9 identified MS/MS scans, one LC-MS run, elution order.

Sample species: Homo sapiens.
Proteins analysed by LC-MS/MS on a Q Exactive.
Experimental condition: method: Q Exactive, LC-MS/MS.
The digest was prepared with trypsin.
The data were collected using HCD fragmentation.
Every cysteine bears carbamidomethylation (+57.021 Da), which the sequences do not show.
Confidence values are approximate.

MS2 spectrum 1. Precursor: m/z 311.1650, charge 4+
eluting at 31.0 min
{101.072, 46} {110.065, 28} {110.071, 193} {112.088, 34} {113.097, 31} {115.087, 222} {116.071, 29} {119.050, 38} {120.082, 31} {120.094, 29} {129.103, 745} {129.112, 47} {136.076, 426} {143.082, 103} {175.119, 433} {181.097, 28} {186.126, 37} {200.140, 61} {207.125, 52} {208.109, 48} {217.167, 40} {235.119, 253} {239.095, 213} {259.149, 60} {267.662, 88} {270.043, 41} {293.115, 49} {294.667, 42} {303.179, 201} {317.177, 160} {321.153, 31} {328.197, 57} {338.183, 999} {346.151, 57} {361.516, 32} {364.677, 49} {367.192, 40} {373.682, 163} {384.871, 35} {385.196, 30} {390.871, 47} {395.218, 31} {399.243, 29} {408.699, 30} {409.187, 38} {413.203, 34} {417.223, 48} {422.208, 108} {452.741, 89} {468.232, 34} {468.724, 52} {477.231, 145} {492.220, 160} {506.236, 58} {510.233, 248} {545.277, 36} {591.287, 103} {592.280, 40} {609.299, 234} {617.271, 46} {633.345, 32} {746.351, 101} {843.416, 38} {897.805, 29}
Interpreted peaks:
m/z 175.119: y(1)+ +R
m/z 338.183: y(2)+ +Y
m/z 510.233: y(4)+ +GD
m/z 609.299: y(5)+ +V
m/z 746.351: y(6)+ +H
m/z 373.682: y(6)++
m/z 843.416: y(7)+ +P
m/z 422.208: y(7)++
m/z 367.192: y(9)+++ +KQ
m/z 390.871: y(10)+++ +A
m/z 143.082: b(2)+ +AA
m/z 633.345: b(6)+
m/z 317.177: b(6)++
m/z 395.218: b(8)++ +VG
m/z 452.741: b(9)++ +D
m/z 321.153: y(2)-NH3+
m/z 492.220: y(4)-H2O+
m/z 591.287: y(5)-H2O+
m/z 592.280: y(5)-NH3+
m/z 364.677: y(6)-H2O++
m/z 413.203: y(7)-H2O++
m/z 477.231: y(8)-H2O++
m/z 115.087: a(2)+
m/z 200.140: int(AK)
m/z 207.125: int(PH-CO)
m/z 235.119: int(PH)
m/z 328.197: int(AKQ)
m/z 506.236: int(PHVGD)
m/z 101.072: immonium Q
m/z 110.071: immonium H
m/z 112.088: immonium R-NH3
m/z 129.112: immonium R
m/z 136.076: immonium Y
Putative IDs:
#1 AAKQPHVGDYR: 99%

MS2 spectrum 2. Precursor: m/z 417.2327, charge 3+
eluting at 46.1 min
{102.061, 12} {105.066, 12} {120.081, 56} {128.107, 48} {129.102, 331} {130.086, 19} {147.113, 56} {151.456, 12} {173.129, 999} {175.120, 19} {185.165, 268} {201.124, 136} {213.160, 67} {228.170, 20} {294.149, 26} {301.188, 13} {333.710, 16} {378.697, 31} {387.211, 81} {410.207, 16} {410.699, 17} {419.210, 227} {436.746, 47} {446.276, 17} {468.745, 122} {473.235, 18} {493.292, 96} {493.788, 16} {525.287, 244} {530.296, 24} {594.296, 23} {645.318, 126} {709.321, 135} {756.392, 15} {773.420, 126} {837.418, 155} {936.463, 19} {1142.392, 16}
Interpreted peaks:
m/z 147.113: y(1)+ +K
m/z 294.149: y(2)+ +M[Oxidation]
m/z 594.296: y(5)+ +TQA
m/z 709.321: y(6)+ +D
m/z 837.418: y(7)+ +K
m/z 419.210: y(7)++
m/z 468.745: y(8)++ +V
m/z 525.287: y(9)++ +L
m/z 201.124: b(2)+ +SI
m/z 129.102: y(1)-H2O+
m/z 130.086: y(1)-NH3+
m/z 301.188: y(3)-CH4SO+
m/z 530.296: y(5)-CH4SO+
m/z 645.318: y(6)-CH4SO+
m/z 773.420: y(7)-CH4SO+
m/z 387.211: y(7)-CH4SO++
m/z 410.207: y(7)-H2O++
m/z 410.699: y(7)-NH3++
m/z 436.746: y(8)-CH4SO++
m/z 493.292: y(9)-CH4SO++
m/z 173.129: a(2)+
m/z 185.165: int(LV-CO)
m/z 213.160: int(LV)
m/z 228.170: int(VK)
m/z 473.235: int(KDTQ)
Putative IDs:
#1 SILVKDTQAM[Oxidation]K: 99%

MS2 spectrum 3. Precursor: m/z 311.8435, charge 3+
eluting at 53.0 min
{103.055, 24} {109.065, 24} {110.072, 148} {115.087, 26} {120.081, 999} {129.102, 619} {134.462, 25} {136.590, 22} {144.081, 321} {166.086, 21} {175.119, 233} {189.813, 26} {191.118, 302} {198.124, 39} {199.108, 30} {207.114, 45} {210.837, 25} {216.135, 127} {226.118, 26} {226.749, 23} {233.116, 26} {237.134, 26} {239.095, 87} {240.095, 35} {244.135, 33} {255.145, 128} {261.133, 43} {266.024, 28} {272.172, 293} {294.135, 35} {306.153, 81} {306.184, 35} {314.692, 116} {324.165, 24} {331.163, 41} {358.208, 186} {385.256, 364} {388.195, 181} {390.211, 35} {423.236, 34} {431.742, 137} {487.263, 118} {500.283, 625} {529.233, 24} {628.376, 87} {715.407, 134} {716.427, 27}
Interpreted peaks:
m/z 175.119: y(1)+ +R
m/z 272.172: y(2)+ +P
m/z 136.590: y(2)++
m/z 385.256: y(3)+ +L
m/z 500.283: y(4)+ +D
m/z 628.376: y(5)+ +K
m/z 314.692: y(5)++
m/z 715.407: y(6)+ +S
m/z 358.208: y(6)++
m/z 431.742: y(7)++ +F
m/z 255.145: y(2)-NH3+
m/z 306.184: y(5)-NH3++
m/z 191.118: a(2)+
m/z 198.124: int(SK-H2O)
m/z 216.135: int(SK)
m/z 331.163: int(SKD)
m/z 120.081: immonium F
Putative IDs:
#1 AFSKDLPR: 99%

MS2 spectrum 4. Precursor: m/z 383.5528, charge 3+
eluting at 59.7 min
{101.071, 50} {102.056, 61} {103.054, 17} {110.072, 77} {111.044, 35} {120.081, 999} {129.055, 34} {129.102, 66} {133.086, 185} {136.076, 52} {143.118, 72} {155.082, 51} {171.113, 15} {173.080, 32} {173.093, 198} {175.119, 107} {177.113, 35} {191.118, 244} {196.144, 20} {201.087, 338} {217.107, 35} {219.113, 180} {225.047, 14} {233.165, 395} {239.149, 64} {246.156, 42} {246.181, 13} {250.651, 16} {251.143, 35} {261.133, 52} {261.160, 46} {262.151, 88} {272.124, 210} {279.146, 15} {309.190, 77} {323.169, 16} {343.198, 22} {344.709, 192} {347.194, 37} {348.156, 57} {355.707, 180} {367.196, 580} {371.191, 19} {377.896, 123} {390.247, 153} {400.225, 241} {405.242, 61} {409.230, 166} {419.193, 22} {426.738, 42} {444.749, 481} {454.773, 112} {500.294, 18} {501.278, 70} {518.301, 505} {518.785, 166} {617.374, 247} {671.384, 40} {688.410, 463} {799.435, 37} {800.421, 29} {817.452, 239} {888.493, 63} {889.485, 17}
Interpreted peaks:
m/z 175.119: y(1)+ +R
m/z 262.151: y(2)+ +S
m/z 390.247: y(3)+ +K
m/z 518.301: y(4)+ +Q
m/z 617.374: y(5)+ +V
m/z 309.190: y(5)++
m/z 688.410: y(6)+ +A
m/z 344.709: y(6)++
m/z 817.452: y(7)+ +E
m/z 409.230: y(7)++
m/z 888.493: y(8)+ +A
m/z 444.749: y(8)++
m/z 261.160: b(2)+ +LF
m/z 500.294: y(4)-H2O+
m/z 501.278: y(4)-NH3+
m/z 250.651: y(4)-H2O++
m/z 251.143: y(4)-NH3++
m/z 671.384: y(6)-NH3+
m/z 800.421: y(7)-NH3+
m/z 400.225: y(7)-H2O++
m/z 233.165: a(2)+
m/z 143.118: int(AV-CO)
m/z 171.113: int(AV)
m/z 173.093: int(AE-CO)
m/z 191.118: int(FA-CO)
m/z 201.087: int(AE)
m/z 219.113: int(FA)
m/z 272.124: int(AEA)
m/z 348.156: int(FAE)
m/z 371.191: int(AEAV)
m/z 419.193: int(FAEA)
m/z 101.071: immonium Q
m/z 102.056: immonium E
m/z 120.081: immonium F
Putative IDs:
#1 LFAEAVQKSR: 99%

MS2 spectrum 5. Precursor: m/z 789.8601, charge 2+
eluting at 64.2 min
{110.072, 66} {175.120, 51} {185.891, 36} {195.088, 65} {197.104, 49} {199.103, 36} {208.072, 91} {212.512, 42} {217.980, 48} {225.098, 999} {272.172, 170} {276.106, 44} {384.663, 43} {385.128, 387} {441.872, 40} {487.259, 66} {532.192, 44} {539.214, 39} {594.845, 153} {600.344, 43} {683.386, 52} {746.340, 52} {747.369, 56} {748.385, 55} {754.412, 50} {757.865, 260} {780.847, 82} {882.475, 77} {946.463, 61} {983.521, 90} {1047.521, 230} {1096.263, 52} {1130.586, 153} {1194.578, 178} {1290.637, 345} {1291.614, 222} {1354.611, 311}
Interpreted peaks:
m/z 175.120: y(1)+ +R
m/z 272.172: y(2)+ +P
m/z 487.259: y(4)+ +SQ
m/z 600.344: y(5)+ +L
m/z 747.369: y(6)+ +M[Oxidation]
m/z 946.463: y(8)+ +QA
m/z 1047.521: y(9)+ +T
m/z 1194.578: y(10)+ +F
m/z 1354.611: y(11)+ +C
m/z 746.340: y(12)++ +H
m/z 225.098: b(2)+ +SH
m/z 385.128: b(3)+ +C
m/z 532.192: b(4)+ +F
m/z 754.412: y(7)-CH4SO+
m/z 882.475: y(8)-CH4SO+
m/z 983.521: y(9)-CH4SO+
m/z 1130.586: y(10)-CH4SO+
m/z 197.104: a(2)+
m/z 780.847: parent-H2O++
m/z 110.072: immonium H
Putative IDs:
#1 SHCFTQAM[Oxidation]LSQPR: 99%

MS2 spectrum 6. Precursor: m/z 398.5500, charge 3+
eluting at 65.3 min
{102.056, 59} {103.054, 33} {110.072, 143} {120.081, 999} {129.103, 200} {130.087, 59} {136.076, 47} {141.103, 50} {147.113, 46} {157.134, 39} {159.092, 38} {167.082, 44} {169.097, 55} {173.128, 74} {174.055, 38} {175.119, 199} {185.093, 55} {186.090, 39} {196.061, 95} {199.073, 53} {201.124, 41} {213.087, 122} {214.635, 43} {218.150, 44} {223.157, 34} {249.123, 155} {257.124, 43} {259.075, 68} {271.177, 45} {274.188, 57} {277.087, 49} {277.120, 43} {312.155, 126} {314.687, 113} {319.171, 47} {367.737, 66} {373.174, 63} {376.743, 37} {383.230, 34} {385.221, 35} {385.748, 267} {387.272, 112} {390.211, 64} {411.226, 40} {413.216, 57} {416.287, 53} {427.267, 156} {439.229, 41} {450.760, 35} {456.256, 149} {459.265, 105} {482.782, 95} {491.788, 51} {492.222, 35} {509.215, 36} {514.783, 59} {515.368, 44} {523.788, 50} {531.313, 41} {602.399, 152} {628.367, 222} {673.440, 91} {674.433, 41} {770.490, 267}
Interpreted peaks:
m/z 175.119: y(1)+ +R
m/z 274.188: y(2)+ +V
m/z 387.272: y(3)+ +I
m/z 515.368: y(4)+ +K
m/z 602.399: y(5)+ +S
m/z 673.440: y(6)+ +A
m/z 770.490: y(7)+ +P
m/z 385.748: y(7)++
m/z 459.265: y(8)++ +M[Oxidation]
m/z 523.788: y(9)++ +E
m/z 277.120: b(2)+ +FE
m/z 376.743: y(7)-H2O++
m/z 427.267: y(8)-CH4SO++
m/z 491.788: y(9)-CH4SO++
m/z 514.783: y(9)-H2O++
m/z 249.123: a(2)+
m/z 141.103: int(PA-CO)
m/z 169.097: int(PA)
m/z 259.075: int(EM[Oxidation]-H2O)
m/z 277.087: int(EM[Oxidation])
m/z 102.056: immonium E
m/z 120.081: immonium F
Putative IDs:
#1 FEM[Oxidation]PASKIVR: 99%

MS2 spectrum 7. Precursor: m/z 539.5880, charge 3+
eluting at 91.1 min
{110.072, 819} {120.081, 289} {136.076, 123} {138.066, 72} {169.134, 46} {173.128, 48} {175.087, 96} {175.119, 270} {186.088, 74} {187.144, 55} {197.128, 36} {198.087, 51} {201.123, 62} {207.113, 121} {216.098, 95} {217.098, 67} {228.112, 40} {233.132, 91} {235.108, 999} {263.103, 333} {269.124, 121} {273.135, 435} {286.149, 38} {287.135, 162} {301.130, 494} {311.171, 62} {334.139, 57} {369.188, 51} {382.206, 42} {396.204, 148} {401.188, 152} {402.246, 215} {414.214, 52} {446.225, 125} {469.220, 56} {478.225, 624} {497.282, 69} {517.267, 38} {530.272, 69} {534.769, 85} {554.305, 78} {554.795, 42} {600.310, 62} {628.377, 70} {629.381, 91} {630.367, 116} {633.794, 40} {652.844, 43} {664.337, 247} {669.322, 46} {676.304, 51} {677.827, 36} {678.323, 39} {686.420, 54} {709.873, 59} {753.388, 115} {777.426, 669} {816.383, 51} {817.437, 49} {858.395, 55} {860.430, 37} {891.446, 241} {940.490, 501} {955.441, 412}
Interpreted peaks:
m/z 175.119: y(1)+ +R
m/z 401.188: y(7)++
m/z 858.395: y(8)+ +G
m/z 955.441: y(9)+ +P
m/z 478.225: y(9)++
m/z 534.769: y(10)++ +I
m/z 677.827: y(13)++ +ANT
m/z 263.103: b(2)+ +DF
m/z 334.139: b(3)+ +A
m/z 816.383: b(8)+
m/z 600.310: y(6)-CH4SO+
m/z 369.188: y(7)-CH4SO++
m/z 891.446: y(9)-CH4SO+
m/z 446.225: y(9)-CH4SO++
m/z 469.220: y(9)-H2O++
m/z 633.794: y(12)-NH3++
m/z 669.322: y(13)-NH3++
m/z 235.108: a(2)+
m/z 186.088: int(AN)
m/z 198.087: int(NT-H2O)
m/z 216.098: int(NT)
m/z 269.124: int(ANT-H2O)
m/z 287.135: int(ANT)
m/z 110.072: immonium H
m/z 120.081: immonium F
m/z 678.323: y(13)++ isotope
Putative IDs:
#1 DFANTIPGHGGIM[Oxidation]DR: 99%

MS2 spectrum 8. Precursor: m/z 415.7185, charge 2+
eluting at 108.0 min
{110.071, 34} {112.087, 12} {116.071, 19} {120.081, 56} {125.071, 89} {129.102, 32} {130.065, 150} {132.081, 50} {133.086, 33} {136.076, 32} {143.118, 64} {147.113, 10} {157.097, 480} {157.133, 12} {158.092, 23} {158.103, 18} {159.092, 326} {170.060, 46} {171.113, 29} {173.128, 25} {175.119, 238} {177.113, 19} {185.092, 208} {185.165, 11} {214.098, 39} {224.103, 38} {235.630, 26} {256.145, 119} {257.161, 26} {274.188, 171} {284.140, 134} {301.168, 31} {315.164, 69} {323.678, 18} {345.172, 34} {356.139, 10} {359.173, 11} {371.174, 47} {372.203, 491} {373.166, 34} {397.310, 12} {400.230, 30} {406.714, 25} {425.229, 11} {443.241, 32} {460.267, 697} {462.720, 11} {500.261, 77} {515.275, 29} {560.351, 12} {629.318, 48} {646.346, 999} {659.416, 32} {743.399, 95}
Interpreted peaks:
m/z 175.119: y(1)+ +R
m/z 274.188: y(2)+ +V
m/z 460.267: y(3)+ +W
m/z 646.346: y(4)+ +W
m/z 323.678: y(4)++
m/z 743.399: y(5)+ +P
m/z 372.203: y(5)++
m/z 185.092: b(2)+ +SP
m/z 371.174: b(3)+ +W
m/z 158.092: y(1)-NH3+
m/z 257.161: y(2)-NH3+
m/z 443.241: y(3)-NH3+
m/z 629.318: y(4)-NH3+
m/z 315.164: y(4)-NH3++
m/z 157.097: a(2)+
m/z 406.714: parent-H2O++
m/z 256.145: int(PW-CO)
m/z 284.140: int(PW)
m/z 345.172: int(WW-CO)
m/z 373.166: int(WW)
m/z 112.087: immonium R-NH3
m/z 159.092: immonium W
m/z 158.103: a(2)+ isotope
Putative IDs:
#1 SPWWVR: 98%

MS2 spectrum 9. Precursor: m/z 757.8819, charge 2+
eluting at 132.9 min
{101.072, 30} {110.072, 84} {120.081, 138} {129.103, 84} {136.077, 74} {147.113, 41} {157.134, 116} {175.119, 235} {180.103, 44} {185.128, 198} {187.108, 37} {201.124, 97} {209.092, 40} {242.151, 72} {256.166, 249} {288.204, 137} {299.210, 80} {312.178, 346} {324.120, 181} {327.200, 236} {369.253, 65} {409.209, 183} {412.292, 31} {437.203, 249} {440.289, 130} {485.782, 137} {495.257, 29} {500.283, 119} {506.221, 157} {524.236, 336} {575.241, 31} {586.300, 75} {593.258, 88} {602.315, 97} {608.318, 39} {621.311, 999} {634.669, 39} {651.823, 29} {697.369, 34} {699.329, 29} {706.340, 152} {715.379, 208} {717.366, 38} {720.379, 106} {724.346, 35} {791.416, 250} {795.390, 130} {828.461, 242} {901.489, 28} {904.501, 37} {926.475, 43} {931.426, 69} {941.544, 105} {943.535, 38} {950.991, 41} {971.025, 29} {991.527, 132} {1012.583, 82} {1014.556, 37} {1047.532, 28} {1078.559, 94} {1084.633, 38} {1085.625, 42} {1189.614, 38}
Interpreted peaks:
m/z 175.119: y(1)+ +R
m/z 312.178: y(2)+ +H
m/z 621.311: y(5)+ +PPD
m/z 720.379: y(6)+ +V
m/z 791.416: y(7)+ +A
m/z 904.501: y(8)+ +I
m/z 1078.559: y(10)+ +SS
m/z 209.092: b(2)+ +[Gln->pyro-Glu]-QP
m/z 324.120: b(3)+ +D
m/z 437.203: b(4)+ +L
m/z 524.236: b(5)+ +S
m/z 724.346: b(7)+ +SI
m/z 795.390: b(8)+ +A
m/z 506.221: b(5)-H2O+
m/z 593.258: b(6)-H2O+
m/z 706.340: b(7)-H2O+
m/z 409.209: a(4)+
m/z 157.134: int(IA-CO)
m/z 185.128: int(IA)
m/z 201.124: int(LS)
m/z 101.072: immonium Q
m/z 110.072: immonium H
Putative IDs:
#1 [Gln->pyro-Glu]-QPDLSSIAVPPDHR: 99%